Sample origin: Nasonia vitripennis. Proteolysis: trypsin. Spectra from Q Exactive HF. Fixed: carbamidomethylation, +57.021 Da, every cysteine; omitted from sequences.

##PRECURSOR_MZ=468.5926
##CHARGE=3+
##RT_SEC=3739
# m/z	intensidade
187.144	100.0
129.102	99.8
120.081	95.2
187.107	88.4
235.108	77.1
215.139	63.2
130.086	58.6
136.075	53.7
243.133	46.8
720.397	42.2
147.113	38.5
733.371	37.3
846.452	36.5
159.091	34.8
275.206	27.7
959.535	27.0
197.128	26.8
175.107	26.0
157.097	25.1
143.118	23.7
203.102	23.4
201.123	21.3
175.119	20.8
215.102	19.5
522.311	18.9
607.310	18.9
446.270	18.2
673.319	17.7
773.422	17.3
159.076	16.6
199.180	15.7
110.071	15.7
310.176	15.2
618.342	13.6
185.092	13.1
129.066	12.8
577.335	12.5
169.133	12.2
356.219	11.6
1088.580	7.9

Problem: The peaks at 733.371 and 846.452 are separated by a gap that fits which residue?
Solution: The spacing comes out at 113.081. That corresponds to leucine or isoleucine (L/I), residue mass 113.084.

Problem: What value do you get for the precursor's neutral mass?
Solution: That works out to 1402.756 Da: (m/z − 1.00728) × 3.

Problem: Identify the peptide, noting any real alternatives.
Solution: TTIEILDDLDKK
P(correct): 99%

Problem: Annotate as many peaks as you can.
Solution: 129.10 = y1-H2O, 187.11 = y3-NH3^2+, 130.09 = y1-NH3, 147.11 = y1, 733.37 = y6, 846.45 = y7, 275.21 = y2, 959.54 = y8, 175.11 = a2, 203.10 = b2, 618.34 = y5, 185.09 = b2-H2O, 356.22 = internal-IEI, 1088.58 = y9

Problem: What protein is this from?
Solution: Endoplasmic reticulum junction formation protein lunapark (100123913, A0A7M7H5I9), residues 13 to 24.

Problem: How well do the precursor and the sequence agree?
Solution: +0.3 ppm, based on a calculated m/z of 468.5925.